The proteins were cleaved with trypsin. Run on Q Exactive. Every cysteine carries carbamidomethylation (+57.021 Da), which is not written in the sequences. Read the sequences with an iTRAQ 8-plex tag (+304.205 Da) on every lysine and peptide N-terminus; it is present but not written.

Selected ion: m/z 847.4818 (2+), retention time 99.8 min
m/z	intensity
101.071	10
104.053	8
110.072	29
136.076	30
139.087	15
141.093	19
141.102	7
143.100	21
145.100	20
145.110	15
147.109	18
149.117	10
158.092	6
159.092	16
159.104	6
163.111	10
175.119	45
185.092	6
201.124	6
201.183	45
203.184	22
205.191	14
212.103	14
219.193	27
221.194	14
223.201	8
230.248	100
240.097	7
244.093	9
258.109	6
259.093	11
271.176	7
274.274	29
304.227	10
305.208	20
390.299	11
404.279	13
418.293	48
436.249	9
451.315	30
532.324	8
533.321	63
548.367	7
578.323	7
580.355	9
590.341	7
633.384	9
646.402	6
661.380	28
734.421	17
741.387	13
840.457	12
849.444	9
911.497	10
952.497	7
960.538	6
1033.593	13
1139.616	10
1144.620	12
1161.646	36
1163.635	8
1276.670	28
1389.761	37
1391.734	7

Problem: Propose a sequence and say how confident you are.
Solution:
1. LDQWLTTMLLR - near certain

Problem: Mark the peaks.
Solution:
* 101.07 = immonium Q
* 104.05 = immonium M
* 158.09 = y1-NH3+
* 159.09 = immonium W
* 175.12 = y1+
* 271.18 = y2-NH3+
* 390.30 = a1+
* 418.29 = b1+
* 532.32 = y4+
* 533.32 = b2+
* 633.38 = y5+
* 661.38 = b3+
* 734.42 = y6+
* 960.54 = b5+
* 1033.59 = y8+
* 1144.62 = b7-H2O+
* 1161.65 = y9+
* 1276.67 = y10+
* 1389.76 = b9-NH3+